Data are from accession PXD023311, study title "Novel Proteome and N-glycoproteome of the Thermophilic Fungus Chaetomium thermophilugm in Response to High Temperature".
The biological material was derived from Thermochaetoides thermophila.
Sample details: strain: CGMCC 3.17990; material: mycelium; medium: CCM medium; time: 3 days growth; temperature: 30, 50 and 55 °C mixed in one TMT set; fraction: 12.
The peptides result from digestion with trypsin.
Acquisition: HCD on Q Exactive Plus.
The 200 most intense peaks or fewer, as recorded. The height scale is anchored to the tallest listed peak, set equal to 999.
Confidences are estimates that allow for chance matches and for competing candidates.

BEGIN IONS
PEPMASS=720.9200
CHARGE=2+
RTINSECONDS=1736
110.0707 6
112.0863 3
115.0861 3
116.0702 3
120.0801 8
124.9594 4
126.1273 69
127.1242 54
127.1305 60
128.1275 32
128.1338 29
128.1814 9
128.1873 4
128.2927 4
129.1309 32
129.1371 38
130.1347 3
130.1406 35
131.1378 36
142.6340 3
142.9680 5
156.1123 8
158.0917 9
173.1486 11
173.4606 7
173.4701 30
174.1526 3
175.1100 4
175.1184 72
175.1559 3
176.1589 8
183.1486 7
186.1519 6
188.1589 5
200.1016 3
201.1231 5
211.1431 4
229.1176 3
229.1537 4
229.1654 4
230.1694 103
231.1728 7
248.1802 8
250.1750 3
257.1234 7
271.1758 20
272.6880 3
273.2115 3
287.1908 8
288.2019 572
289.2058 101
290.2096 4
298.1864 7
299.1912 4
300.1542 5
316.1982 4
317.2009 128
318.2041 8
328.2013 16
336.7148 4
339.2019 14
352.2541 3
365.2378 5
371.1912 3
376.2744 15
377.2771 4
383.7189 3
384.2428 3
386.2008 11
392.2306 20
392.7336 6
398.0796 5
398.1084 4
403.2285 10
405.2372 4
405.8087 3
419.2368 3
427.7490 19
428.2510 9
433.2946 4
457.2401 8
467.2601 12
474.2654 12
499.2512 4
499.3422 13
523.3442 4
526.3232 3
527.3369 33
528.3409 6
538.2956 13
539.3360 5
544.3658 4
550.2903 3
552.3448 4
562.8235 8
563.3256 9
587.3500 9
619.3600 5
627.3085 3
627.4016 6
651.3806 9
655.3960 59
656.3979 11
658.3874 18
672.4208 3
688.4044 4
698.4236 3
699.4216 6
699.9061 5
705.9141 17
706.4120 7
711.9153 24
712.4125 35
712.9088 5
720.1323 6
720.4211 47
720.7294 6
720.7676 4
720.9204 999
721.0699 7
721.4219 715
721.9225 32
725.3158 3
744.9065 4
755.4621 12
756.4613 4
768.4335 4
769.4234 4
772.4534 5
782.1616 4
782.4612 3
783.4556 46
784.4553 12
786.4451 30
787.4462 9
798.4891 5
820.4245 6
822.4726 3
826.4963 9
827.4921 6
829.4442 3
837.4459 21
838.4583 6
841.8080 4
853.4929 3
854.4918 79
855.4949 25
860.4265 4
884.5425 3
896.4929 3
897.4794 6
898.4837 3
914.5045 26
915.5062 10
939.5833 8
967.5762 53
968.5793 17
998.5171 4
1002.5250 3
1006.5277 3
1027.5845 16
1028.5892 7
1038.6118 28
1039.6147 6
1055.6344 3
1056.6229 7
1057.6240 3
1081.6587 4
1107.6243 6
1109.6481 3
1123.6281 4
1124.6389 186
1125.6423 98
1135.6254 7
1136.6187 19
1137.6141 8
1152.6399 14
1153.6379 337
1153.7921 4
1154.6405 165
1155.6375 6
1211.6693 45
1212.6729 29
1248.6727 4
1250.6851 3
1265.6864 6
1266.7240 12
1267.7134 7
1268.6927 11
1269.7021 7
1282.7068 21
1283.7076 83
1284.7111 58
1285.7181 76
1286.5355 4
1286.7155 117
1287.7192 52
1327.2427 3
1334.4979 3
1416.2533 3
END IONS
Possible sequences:
1. [+229.1629]-SPLQQAIADIR 0.99
Mods: a TMT 6/10/11-plex tag on the N-terminus; Elemental formula: C60[13C]4H110N17[15N]O19; Matched intensity: 81%; Bonds covered: 10 of 10; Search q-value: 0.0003; Measured neutral mass: 1439.825 Da
Ions assigned:
- 175.1184: y1+
- 288.2019: y2+
- 403.2285: y3+
- 474.2654: y4+
- 587.3500: y5+
- 658.3874: y6+
- 786.4451: y7+
- 914.5045: y8+
- 1027.5845: y9+
- 1124.6389: y10+
- 562.8235: y10++
- 317.2009: b1+
- 527.3369: b3+
- 655.3960: b4+
- 783.4556: b5+
- 854.4918: b6+
- 967.5762: b7+
- 1038.6118: b8+
- 1153.6379: b9+
- 1266.7240: b10+
- 158.0917: y1-NH3+
- 271.1758: y2-NH3+
- 386.2008: y3-NH3+
- 457.2401: y4-NH3+
- 768.4335: y7-H2O+
- 769.4234: y7-NH3+
- 896.4929: y8-H2O+
- 897.4794: y8-NH3+
- 1135.6254: b9-H2O+
- 1136.6187: b9-NH3+
- 499.3422: a3+
- 627.4016: a4+
- 755.4621: a5+
- 826.4963: a6+
- 939.5833: a7+
- 1125.6423: a9+
- 711.9153: precursor-H2O++
- 712.4125: precursor-NH3++
- 720.9204: precursor++
- 183.1486: PL-CO internal
- 200.1016: QA internal
- 201.1231: DI-CO internal
- 211.1431: PL internal
- 229.1176: DI internal
- 257.1234: QQ internal
- 300.1542: IAD internal
- 339.2019: PLQ internal
- 371.1912: AIAD internal
- 467.2601: PLQQ internal
- 538.2956: PLQQA internal
- 651.3806: PLQQAI internal
- 112.0863: Imm-R-NH3
- 230.1694: cleaved tag
- 126.1273: tag reporter
- 127.1242: tag reporter
- 127.1305: tag reporter
- 128.1275: tag reporter
- 128.1338: tag reporter
- 129.1309: tag reporter
- 129.1371: tag reporter
- 130.1347: tag reporter
- 130.1406: tag reporter
- 131.1378: tag reporter
- 231.1728: cleaved tag isotope
- 289.2058: y2+ isotope
- 290.2096: y2+ 2nd isotope
- 318.2041: b1+ isotope
- 528.3409: b3+ isotope
- 563.3256: y10++ isotope
- 656.3979: b4+ isotope
- 712.9088: precursor-NH3++ isotope
- 721.4219: precursor++ isotope
- 721.9225: precursor++ 2nd isotope
- 756.4613: a5+ isotope
- 784.4553: b5+ isotope
- 787.4462: y7+ isotope
- 827.4921: a6+ isotope
- 855.4949: b6+ isotope
- 898.4837: y8-NH3+ isotope
- 915.5062: y8+ isotope
- 968.5793: b7+ isotope
- 1028.5892: y9+ isotope
- 1039.6147: b8+ isotope
- 1137.6141: b9-NH3+ isotope
- 1154.6405: b9+ isotope
- 1155.6375: b9+ 2nd isotope